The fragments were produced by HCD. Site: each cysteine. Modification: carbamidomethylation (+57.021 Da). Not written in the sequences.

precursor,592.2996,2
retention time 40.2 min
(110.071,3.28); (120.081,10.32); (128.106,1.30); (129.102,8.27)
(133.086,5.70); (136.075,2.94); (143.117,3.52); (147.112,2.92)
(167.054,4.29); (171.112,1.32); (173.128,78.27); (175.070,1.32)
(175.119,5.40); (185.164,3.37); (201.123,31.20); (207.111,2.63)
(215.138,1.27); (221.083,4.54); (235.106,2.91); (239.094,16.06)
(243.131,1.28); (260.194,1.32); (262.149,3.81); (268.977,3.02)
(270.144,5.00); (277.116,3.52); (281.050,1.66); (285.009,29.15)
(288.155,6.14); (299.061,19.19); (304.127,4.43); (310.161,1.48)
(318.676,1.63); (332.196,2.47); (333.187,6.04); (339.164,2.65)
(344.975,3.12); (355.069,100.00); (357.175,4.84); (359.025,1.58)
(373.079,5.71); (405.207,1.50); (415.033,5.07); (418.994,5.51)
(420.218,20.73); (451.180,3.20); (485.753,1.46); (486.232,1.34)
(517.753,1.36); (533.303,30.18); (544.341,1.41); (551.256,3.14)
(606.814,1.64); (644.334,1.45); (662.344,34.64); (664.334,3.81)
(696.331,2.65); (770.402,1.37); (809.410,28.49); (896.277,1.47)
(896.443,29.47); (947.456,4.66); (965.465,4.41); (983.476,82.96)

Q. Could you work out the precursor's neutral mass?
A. 1182.585 Da = 2 × (m/z − 1.00728).

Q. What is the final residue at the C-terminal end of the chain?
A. Arginine (R).

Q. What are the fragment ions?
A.
- 983.476: y9
- 173.128: a2
- 662.344: y6
- 201.123: b2
- 533.303: y5
- 896.443: y8
- 809.410: y7
- 420.218: y4
- 120.081: imm F
- 288.155: b3
- 333.187: y3
- 175.119: y1
- 270.144: b3-H2O
- 357.175: b4-H2O
- 965.465: y9-H2O
- 262.149: y2
- 277.116: internal FE
- 451.180: internal SSFE
- 235.106: internal SF
- 207.111: internal SF-CO
- 405.207: y7^2
- 644.334: y6-H2O
- 175.070: internal SS
- 243.131: internal EL
- 215.138: internal EL-CO

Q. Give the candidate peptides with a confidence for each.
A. SLSSFELSASR (prob. 0.99)

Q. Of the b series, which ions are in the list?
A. b2 and b3.

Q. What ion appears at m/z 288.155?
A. The ion b3 gives the peak at m/z 288.155; it corresponds to the first 3 residues (SLS), charge 1+.